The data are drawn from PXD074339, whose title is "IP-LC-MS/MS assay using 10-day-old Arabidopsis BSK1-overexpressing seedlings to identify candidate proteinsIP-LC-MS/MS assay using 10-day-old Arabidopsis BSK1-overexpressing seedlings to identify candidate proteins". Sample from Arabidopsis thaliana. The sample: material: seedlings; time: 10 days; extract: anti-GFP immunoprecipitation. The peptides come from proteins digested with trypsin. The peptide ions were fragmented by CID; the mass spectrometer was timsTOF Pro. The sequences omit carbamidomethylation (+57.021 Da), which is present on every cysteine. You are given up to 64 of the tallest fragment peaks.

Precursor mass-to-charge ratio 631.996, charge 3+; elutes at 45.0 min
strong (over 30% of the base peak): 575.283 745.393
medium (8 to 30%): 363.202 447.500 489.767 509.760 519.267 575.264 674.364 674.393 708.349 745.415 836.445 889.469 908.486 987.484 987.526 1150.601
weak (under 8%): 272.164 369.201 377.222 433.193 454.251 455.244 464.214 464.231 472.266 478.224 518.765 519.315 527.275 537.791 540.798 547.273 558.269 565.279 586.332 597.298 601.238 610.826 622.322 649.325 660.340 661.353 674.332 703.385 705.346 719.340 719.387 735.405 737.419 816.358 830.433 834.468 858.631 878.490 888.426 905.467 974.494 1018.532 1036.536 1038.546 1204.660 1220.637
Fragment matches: 363.202 = y3, 478.224 = y4, 575.283 = y5, 674.364 = y6, 745.393 = y7, 987.526 = y9, 464.231 = b4, 565.279 = b5, 735.405 = b7, 836.445 = b8, 454.251 = b9²⁺, 1036.536 = b10, 518.765 = b10²⁺, 1220.637 = b12, 610.826 = b12²⁺, 547.273 = b5-H2O, 889.469 = b9-H2O, 509.760 = b10-H2O²⁺, 272.164 = TGI internal, 377.222 = KFT internal
Likeliest peptide: MGKFTGITAELAVPDSTR
How sure: 99%
Modifications: none | Chemical formula: C82H136N22O27S | Monoisotopic mass: 1892.9666 Da | Share of listed intensity explained: 49% | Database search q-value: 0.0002 | Residues the ladder does not order: M1-F4, G6-I7, S16-R18